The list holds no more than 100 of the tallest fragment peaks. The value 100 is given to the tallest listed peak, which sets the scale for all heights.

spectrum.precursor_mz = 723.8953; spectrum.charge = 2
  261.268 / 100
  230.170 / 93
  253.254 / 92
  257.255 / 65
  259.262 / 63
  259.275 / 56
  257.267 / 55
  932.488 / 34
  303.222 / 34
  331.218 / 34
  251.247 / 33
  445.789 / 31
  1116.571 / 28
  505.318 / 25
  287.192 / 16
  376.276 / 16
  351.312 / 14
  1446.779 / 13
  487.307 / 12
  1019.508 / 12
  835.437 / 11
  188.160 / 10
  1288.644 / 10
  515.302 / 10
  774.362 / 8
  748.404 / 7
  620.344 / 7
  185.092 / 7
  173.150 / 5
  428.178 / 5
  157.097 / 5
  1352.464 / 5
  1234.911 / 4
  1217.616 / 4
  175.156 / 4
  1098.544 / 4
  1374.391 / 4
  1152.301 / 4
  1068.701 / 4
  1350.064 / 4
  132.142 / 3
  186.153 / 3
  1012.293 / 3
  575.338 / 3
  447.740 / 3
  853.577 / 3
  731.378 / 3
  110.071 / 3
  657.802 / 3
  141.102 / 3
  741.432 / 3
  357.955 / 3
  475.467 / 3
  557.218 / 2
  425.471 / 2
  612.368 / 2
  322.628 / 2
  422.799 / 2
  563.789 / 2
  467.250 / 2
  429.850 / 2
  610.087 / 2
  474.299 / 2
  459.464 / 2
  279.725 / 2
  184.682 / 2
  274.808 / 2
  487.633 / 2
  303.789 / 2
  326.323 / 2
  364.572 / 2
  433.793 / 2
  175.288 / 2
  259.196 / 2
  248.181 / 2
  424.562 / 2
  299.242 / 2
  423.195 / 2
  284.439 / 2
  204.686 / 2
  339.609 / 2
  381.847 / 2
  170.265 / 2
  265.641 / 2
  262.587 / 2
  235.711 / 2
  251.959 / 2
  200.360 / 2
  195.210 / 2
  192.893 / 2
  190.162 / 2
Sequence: [+229.1629]-TPSPSQDEK[+229.1629] - confident
Calculated monoisotopic mass: 1445.7768 Da
Precursor error: -0.5 ppm
Share of listed intensity explained: 32%
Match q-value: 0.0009
Taxon: Mytilus galloprovincialis
Observed mass: 1445.776 Da
Peak identities: 230.170 = cleaved tag; 303.222 = a1; 331.218 = b1; 376.276 = y1; 428.178 = int(PSQD); 487.307 = a3; 505.318 = y2; 515.302 = b3; 557.218 = int(PSQDE); 620.344 = y3; 731.378 = y4-NH3; 748.404 = y4; 835.437 = y5; 932.488 = y6; 1116.571 = y8; 1446.779 = p

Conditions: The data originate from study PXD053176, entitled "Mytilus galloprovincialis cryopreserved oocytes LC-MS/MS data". Biological source: Mytilus galloprovincialis. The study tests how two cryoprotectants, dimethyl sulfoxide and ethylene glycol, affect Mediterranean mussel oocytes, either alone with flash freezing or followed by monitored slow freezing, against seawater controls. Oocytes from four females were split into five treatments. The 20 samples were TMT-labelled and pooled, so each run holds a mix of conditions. Recorded for this sample: material: oocytes; multiplexed conditions: seawater control, DMSO 1.5 M, ethylene glycol 1.5 M, each cryoprotectant with flash freezing or monitored slow freezing; fraction: 3. Digestion was done with trypsin. Mass spectrometer used: LTQ Orbitrap Elite.